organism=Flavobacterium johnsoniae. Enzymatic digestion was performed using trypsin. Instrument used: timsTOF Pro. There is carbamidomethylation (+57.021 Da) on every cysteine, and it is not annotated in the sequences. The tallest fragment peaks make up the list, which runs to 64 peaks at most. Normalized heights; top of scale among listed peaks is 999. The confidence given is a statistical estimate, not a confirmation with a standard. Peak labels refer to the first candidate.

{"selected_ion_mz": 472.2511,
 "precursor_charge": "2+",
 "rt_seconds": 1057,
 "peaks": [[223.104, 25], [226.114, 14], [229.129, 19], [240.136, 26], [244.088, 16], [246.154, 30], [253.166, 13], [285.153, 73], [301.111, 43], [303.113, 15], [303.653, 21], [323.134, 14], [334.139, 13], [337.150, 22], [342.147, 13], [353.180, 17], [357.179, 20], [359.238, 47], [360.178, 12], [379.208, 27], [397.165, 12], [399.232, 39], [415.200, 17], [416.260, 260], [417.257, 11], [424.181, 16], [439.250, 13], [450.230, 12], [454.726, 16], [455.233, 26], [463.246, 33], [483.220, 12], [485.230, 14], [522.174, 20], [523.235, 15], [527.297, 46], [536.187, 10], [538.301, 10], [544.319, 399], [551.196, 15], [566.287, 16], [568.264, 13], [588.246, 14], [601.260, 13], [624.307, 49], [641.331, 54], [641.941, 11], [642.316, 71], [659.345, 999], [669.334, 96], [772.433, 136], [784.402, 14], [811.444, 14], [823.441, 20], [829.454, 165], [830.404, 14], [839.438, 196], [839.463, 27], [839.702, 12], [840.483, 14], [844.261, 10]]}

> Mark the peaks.
y2 = 246.15, y3 = 359.24, y4 = 416.26, y5 = 544.32, y6 = 659.35, y7 = 772.43, y8 = 829.45, b3 = 285.15, y2-17 = 229.13, y4-17 = 399.23, y5-17 = 527.30, y6-18 = 641.33, y6-17 = 642.32, y8-18 = 811.44, p-18(2+) = 463.25, IDQ internal = 357.18

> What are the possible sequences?
NGIDQGIAR, 0.99

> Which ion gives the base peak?
For m/z 659.345, the assignment is y6: the last 6 residues (DQGIAR), charge 1+.

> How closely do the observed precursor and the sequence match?
Compared with the calculated m/z (472.2514), the error amounts to -0.7 ppm.

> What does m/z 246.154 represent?
The ion y2 accounts for m/z 246.154: the last 2 residues (AR), charge 1+.

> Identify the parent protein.
Isocitrate lyase (SAMN05444388_101170, A0A1M5FYE6), residues 261 to 269.